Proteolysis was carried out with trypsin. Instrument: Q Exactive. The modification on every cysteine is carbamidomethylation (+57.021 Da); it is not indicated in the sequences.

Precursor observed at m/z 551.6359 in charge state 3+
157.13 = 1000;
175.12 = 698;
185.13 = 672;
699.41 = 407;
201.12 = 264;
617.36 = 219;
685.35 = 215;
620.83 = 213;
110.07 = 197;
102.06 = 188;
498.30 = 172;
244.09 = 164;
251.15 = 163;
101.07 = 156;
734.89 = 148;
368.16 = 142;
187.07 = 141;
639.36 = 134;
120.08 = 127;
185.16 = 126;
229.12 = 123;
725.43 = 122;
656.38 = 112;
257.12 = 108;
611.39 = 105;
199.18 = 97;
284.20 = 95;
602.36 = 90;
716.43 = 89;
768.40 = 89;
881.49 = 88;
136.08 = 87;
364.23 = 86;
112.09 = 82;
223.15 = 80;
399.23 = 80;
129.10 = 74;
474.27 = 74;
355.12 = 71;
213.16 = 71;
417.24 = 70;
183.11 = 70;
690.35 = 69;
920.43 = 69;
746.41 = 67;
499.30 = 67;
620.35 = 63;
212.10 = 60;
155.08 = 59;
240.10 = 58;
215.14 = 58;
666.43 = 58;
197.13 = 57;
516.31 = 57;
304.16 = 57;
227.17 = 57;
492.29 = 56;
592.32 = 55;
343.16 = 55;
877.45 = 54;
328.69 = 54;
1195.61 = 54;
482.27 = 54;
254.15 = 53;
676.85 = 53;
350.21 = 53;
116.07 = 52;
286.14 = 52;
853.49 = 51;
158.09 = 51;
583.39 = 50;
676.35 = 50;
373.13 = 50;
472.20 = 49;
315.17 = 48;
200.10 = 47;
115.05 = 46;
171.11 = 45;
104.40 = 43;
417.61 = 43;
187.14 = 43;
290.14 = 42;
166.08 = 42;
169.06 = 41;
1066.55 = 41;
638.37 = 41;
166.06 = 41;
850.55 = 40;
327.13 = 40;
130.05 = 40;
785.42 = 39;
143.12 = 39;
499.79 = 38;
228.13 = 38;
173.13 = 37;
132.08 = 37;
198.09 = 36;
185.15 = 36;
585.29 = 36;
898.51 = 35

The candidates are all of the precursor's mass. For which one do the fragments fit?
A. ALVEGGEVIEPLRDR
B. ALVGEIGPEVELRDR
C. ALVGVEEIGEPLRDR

Pick A, ALVEGGEVIEPLRDR.

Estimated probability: 0.99
Interpreted peaks:
y1	175.12
y2	290.14
y5	656.38
y5^2	328.69
y7	898.51
y10^2	592.32
y11^2	620.83
y12^2	685.35
y13^2	734.89
b2	185.13
b3	284.20
y1-NH3	158.09
y5-H2O	638.37
y5-NH3	639.36
y6-NH3	768.40
y7-NH3	881.49
y12-H2O^2	676.35
a2	157.13
int(EGG)	244.09
int(VEG)	286.14
int(VEGG)	343.16
int(EGGE)	373.13
int(PLRD)	482.27
E immonium	102.06
R-NH3 immonium	112.09
y12-H2O^2 iso1	676.85